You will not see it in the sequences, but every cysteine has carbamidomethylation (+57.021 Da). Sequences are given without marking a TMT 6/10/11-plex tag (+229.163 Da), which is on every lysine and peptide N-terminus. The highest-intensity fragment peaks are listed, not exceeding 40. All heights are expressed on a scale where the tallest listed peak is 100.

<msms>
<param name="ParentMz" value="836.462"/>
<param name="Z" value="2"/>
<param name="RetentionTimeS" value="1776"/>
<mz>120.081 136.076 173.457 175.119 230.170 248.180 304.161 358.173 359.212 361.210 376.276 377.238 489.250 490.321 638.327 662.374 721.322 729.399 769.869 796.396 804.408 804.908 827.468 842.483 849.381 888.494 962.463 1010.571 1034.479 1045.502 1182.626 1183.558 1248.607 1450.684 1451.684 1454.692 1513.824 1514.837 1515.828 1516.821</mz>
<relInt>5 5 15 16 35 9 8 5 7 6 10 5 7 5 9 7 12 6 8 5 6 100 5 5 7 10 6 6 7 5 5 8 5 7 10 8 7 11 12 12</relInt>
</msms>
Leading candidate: ELEQLQGLVEER, high
Monoisotopic mass: 1670.9042 Da
Intensity explained: 18%
From protein: Cilia- and flagella-associated protein 119 (CFAP119, A1A4V9)
Precursor neutral mass: 1670.909 Da
Peak identities: y1 = 175.119 | cleaved tag = 230.170 | y2 = 304.161 | b1 = 359.212 | b4 = 729.399 | b5 = 842.483

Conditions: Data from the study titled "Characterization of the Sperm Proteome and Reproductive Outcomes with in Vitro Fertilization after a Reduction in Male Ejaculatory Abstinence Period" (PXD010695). The analysed material came from Homo sapiens. Recorded for this sample: material: sperm from semen; clinical group: normal. Peptides were generated by digestion with trypsin. Recorded with HCD fragmentation (instrument: Orbitrap Fusion).